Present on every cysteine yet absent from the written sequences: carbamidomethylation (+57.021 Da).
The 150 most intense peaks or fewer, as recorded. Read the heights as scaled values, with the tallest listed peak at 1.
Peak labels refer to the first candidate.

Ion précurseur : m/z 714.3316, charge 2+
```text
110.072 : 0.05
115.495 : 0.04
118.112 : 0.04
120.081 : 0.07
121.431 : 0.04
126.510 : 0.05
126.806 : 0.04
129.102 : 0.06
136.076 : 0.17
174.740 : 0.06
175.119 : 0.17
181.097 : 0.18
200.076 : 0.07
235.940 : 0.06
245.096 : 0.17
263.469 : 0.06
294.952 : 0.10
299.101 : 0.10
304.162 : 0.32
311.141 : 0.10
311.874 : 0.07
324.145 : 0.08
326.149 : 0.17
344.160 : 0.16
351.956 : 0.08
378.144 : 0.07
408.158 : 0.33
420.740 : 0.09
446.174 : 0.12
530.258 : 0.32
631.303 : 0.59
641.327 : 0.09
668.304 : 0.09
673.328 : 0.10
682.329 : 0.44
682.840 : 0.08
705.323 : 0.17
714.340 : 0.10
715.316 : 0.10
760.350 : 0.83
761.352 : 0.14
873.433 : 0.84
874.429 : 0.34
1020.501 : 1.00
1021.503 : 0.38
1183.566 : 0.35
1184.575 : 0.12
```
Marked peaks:
ion	m/z
y1 +R	175.119
y2 +E	304.162
y4 +PE	530.258
y5 +T	631.303
y6 +E	760.350
y7 +I	873.433
y8 +F	1020.501
y9 +Y	1183.566
b2 +M[Oxidation]P	245.096
b3 +Y	408.158
b2-CH4SO	181.097
b3-CH4SO	344.160
parent-CH4SO^2+	682.329
parent-H2O^2+	705.323
YF internal	311.141
immonium F	120.081
immonium Y	136.076
y6 M+1	761.352
y7 M+1	874.429
y8 M+1	1021.503
y9 M+1	1184.575
Hits: {"M[Oxidation]PYFIETPEER": "99%"}
Matched intensity: 78%; Source protein: DNA-directed RNA polymerase III subunit RPC7 (POLR3G, O15318); Location: 71-81; Taxon: Homo sapiens; Neutral mass: 1426.649 Da

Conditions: Sample species: Homo sapiens. Digested with trypsin. Peptides were fragmented with HCD.